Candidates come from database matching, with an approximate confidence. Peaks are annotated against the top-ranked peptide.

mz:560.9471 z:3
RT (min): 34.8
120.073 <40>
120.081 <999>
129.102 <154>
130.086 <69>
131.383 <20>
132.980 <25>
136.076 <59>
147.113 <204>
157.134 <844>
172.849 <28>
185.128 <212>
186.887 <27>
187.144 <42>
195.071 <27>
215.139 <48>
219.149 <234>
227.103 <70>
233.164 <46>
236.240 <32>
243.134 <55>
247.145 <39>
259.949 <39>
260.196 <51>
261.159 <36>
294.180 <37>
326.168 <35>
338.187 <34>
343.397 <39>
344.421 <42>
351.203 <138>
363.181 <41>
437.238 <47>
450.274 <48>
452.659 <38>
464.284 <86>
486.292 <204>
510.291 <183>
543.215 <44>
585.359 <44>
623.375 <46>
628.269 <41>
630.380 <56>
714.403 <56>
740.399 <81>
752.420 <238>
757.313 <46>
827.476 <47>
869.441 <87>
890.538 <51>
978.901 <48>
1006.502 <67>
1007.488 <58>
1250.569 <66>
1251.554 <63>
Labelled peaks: 147.113: y1, 294.180: y2, 351.203: y3, 464.284: y4, 740.399: y6, 869.441: y7, 1006.502: y8, 1250.569: y10, 185.128: b2, 129.102: y1-H2O, 130.086: y1-NH3, 157.134: a2, 215.139: internal EI-CO, 219.149: internal FV-CO, 233.164: internal LF-CO, 243.134: internal EI, 247.145: internal FV, 261.159: internal LF, 543.215: internal EHEF, 120.081: imm(F), 1251.554: y10 isotope
Proposed peptide: ALFVDEHEFEIGFK (99%)
Chemical formula: C80H113N17O23
Monoisotopic mass: 1679.8195 Da
Mass error: -0.0 ppm
Share of listed intensity explained: 66%
Backbone bonds with an ion: 9 of 13
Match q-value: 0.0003
Neutral mass: 1679.819 Da
Residues whose order the peaks leave open: A1-L2, F3-V4, D5-E6, F9-E10

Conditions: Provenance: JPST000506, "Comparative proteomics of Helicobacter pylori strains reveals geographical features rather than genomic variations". Experimental condition: organism: Helicobacter pylori. The digest was prepared with trypsin.